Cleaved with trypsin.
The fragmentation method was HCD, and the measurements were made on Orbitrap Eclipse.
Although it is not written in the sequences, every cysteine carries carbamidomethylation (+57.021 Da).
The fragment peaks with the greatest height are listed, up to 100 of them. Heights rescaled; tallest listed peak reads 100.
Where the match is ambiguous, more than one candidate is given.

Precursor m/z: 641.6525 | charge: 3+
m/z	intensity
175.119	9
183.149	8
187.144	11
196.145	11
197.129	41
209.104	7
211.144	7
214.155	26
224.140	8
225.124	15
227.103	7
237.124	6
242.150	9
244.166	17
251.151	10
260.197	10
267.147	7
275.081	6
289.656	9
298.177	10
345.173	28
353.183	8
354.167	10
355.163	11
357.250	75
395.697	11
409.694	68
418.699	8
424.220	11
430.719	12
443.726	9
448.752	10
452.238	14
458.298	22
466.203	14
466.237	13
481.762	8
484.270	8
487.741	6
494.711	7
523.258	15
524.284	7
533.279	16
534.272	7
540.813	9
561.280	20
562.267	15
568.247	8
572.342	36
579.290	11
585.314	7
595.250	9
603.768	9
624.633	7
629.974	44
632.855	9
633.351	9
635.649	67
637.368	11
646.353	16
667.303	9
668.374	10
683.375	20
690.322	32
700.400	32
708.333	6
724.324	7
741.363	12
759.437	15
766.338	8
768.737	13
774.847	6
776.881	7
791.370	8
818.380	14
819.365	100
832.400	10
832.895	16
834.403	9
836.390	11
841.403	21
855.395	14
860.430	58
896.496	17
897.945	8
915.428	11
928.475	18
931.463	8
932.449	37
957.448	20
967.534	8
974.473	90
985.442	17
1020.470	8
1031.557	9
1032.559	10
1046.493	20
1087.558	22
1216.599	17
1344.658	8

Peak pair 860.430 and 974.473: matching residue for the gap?
A residue mass of 114.043, that of asparagine (N), matches the observed gap of 114.043.

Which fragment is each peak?
183.149 → PL-CO internal
209.104 → AH internal
211.144 → PL internal
214.155 → a2+
224.140 → b2-H2O+
225.124 → b2-NH3+
242.150 → b2+
260.197 → y2+
275.081 → NC internal
345.173 → b6-H2O++
353.183 → b3-H2O+
354.167 → b3-NH3+
357.250 → y3+
409.694 → b7-H2O++
418.699 → b7++
424.220 → b4-H2O+
430.719 → y7++
458.298 → y4+
466.203 → EAHQ internal
466.237 → b8-H2O++
487.741 → y8++
523.258 → b9-H2O++
561.280 → b5-H2O+
562.267 → b5-NH3+
572.342 → y5+
579.290 → b5+
603.768 → b10-NH3++
635.649 → prec-H2O+++
667.303 → b11-H2O++
683.375 → y6-NH3+
690.322 → b6-NH3+
700.400 → y6+
724.324 → b12-H2O++
741.363 → y12++
774.847 → b13-H2O++
776.881 → y13++
818.380 → b7-H2O+
819.365 → b7-NH3+
832.400 → y14-H2O++
832.895 → y14-NH3++
836.390 → b7+
841.403 → y14++
860.430 → y7+
897.945 → y15++
931.463 → b8-H2O+
932.449 → b8-NH3+
957.448 → y8-NH3+
974.473 → y8+
1046.493 → b9-NH3+
1087.558 → y9+
1216.599 → y10+
1344.658 → y11+

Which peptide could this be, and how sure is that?
QLEAHQEINCQNTPLK
How sure: secure, 99%